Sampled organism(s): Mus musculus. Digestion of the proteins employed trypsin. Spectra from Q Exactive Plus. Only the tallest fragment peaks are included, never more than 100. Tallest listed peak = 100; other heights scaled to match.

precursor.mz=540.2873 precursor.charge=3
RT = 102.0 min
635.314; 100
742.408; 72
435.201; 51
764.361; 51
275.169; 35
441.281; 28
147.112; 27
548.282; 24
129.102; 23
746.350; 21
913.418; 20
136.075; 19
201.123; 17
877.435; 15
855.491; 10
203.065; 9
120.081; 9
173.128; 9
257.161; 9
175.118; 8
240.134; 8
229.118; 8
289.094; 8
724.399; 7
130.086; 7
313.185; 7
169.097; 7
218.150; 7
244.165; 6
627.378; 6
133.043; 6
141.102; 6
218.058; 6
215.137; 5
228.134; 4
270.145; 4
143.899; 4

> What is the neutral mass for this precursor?
It comes to 1617.840 Da, via (m/z − 1.00728) × 3.

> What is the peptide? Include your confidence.
KQALVSDLESIC[Carbamidomethyl]GAK
Certainty: firm

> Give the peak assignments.
y1	147.11
y2	218.15
y3	275.17
y4	435.20
y5	548.28
y6	635.31
y7	764.36
y8	877.44
b2	257.16
b4	441.28
b6	627.38
b7	742.41
b8	855.49
y1-H2O	129.10
y1-NH3	130.09
y2-NH3	201.12
y7-H2O	746.35
b2-NH3	240.13
b2-H2O^2	120.08
b7-H2O	724.40
int SD	203.07
int C[Carbamidomethyl]G	218.06
int DL	229.12
int C[Carbamidomethyl]GA	289.09
int QAL	313.19
imm. C(cam)	133.04

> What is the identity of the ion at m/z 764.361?
m/z 764.361 is identified as y7, representing the last 7 residues (ESICGAK), charge 1+.